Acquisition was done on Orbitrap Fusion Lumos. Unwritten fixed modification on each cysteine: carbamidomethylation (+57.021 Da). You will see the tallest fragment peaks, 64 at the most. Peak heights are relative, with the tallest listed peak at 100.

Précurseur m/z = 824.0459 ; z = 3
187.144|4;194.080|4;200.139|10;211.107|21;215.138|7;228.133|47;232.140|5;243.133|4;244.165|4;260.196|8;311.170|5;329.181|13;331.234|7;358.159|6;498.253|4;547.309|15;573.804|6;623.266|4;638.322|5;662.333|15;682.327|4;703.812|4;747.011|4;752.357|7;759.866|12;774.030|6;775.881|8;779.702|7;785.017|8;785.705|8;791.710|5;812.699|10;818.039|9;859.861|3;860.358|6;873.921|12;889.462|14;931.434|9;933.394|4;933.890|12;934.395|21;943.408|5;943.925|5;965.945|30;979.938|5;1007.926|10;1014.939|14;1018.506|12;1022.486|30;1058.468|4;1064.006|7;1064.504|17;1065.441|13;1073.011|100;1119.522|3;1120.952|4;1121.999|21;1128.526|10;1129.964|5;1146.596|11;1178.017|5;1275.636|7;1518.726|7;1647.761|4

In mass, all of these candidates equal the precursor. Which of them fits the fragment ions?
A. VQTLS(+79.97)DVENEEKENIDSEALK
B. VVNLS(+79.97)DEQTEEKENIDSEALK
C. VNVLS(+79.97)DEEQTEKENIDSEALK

VQTLS(+79.97)DVENEEKENIDSEALK, listed as A. Looking at matched b and y ions, we get 19 for A, 10 for B and 10 for C.

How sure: 99%
Assigned peaks: 187.144: internal-TL-CO; 200.139: a2; 211.107: b2-NH3; 215.138: internal-TL; 228.133: b2; 260.196: y2; 311.170: b3-H2O; 329.181: b3; 331.234: y3; 547.309: y5; 573.804: y10 2+; 638.322: y11 2+; 662.333: y6; 759.866: y13 2+; 818.039: precursor-H2O 3+; 873.921: y15 2+; 889.462: y8; 931.434: y16 2+; 934.395: b8-H2O; 965.945: y17-H3PO4 2+; 1014.939: y17 2+; 1018.506: y9; 1022.486: y18-H3PO4 2+; 1073.011: y19-H3PO4 2+; 1121.999: y19 2+; 1146.596: y10; 1275.636: y11; 1518.726: y13; 1647.761: y14